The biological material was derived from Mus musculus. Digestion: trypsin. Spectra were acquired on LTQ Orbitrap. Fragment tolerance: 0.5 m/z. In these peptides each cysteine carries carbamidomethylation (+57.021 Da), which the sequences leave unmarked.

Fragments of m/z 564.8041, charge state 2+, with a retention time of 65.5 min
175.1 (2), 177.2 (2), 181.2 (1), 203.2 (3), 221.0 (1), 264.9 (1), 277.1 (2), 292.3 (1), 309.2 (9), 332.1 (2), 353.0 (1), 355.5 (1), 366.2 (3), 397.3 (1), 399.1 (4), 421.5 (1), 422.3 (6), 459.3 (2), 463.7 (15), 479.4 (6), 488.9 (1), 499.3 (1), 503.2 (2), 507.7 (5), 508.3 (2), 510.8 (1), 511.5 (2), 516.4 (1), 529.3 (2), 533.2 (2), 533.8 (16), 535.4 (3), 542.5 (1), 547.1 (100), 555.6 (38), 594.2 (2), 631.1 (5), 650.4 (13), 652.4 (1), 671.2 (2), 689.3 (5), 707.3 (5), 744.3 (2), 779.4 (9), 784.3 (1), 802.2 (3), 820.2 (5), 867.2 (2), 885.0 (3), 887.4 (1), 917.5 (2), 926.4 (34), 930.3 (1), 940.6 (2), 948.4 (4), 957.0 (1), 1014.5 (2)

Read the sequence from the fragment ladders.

Since the precursor at m/z 564.8041 has charge 2+, its neutral mass is 1127.594 Da.

With water plus a proton (19.018) as the starting point, the y ladder from the C-terminus reads:
y ion 309.2: +290.2 = an unread stretch
y ion 422.3: +113.1 = L/I
y ion 535.4: +113.1 = L/I
y ion 650.4: +115.0 = D
y ion 779.4: +129.0 = E
y ion 926.4: +147.0 = F
Subtracting the last y ion from MH+: 202.2 = a gap consistent with A + M, or D + S, or T + T

We read the b series from the N-terminus, starting from a proton (1.007):
b2 203.2: +202.2 = a gap consistent with A + M, or D + S, or T + T
b ion 594.2: +391.0 = an unread stretch
b ion 707.3: +113.1 = L/I
b ion 948.4: +241.1 = a gap consistent with K/Q + L/I
Final b -> MH+ less water: 162.2 = an unread stretch

Across the two ladders, b 948.4 to the complement of y 309.2: 128.0 = K/Q

That gives [202.2]FEDLL(K/Q)[162.2]; these steps do not settle the rest. Any L could be I.

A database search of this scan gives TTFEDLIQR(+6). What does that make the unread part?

Gap 202.2 -> TT (202.095)
Gap 162.2 -> R(+6) (162.121)
Its calculated mass is 1127.592 Da, and the precursor gives 1127.594.

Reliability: 0.99
Interpreted peaks: b(2) = 203.2, y(2) = 309.2, b(3)-H2O = 332.1, y(3) = 422.3, y(7)++ = 463.7, y(4) = 535.4, precursor-H2O++ = 555.6, b(5) = 594.2, y(5) = 650.4, b(6)-H2O = 689.3, b(6) = 707.3, y(6) = 779.4, b(7)-H2O = 802.2, y(7) = 926.4, b(8) = 948.4